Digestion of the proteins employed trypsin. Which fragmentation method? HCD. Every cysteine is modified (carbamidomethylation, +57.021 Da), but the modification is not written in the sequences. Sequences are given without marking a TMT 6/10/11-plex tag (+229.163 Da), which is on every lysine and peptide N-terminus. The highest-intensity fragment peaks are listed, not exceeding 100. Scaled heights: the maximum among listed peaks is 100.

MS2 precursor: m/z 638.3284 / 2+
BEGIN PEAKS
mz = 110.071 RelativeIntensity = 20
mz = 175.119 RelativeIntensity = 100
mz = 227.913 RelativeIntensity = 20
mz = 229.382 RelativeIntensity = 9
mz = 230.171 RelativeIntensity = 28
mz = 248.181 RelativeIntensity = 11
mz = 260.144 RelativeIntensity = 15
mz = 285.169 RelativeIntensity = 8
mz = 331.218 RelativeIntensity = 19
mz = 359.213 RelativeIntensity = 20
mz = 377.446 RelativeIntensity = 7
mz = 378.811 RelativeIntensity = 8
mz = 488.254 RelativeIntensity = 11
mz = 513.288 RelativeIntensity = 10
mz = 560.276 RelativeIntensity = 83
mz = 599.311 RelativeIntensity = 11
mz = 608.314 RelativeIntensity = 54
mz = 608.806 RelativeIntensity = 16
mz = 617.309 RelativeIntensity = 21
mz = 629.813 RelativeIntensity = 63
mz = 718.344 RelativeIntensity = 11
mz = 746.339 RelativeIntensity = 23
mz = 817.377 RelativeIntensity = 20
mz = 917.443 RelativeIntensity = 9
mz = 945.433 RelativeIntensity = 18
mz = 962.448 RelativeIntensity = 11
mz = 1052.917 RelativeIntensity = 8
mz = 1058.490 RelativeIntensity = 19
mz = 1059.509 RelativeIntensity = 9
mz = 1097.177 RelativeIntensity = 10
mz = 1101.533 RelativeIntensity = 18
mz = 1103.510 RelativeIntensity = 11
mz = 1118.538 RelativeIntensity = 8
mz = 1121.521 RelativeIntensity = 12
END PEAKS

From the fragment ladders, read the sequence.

Precursor (2+) at m/z 638.3284: neutral mass 1274.642 Da.

y ladder (C-terminus first), start = water + proton (19.018):
y1 175.119: +156.101 = R
y2 331.218: +156.099 = R
y(n) 917.443: +586.225 = an unassigned stretch
Final y -> MH+: 358.21 = E with the terminal +229.16

Start at 1.007 (a proton) and follow the b series from the N-terminus:
b1 359.213: +358.206 = E with the terminal +229.16
b2 488.254: +129.041 = E
b4 746.339: +258.085 = perhaps E + E
b5 817.377: +71.038 = A
b6 945.433: +128.056 = Q
b7 1101.533: +156.100 = R
What remains between the final b ion and the whole peptide (MH+, less water)? 156.11 = R

That gives EE[258.085]AQRR; these steps do not settle the rest.

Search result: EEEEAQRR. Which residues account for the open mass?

258.085: EE, 258.085 by calculation
Total: 1274.642 Da calculated, 1274.642 Da from the precursor.

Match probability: 0.99
Assigned peaks: 175.119: y1, 230.171: intact tag, 285.169: internal QR, 331.218: y2, 359.213: b1, 488.254: b2, 513.288: y4-NH3, 629.813: parent-NH3++, 718.344: a4, 746.339: b4, 817.377: b5, 917.443: y7, 945.433: b6, 1101.533: b7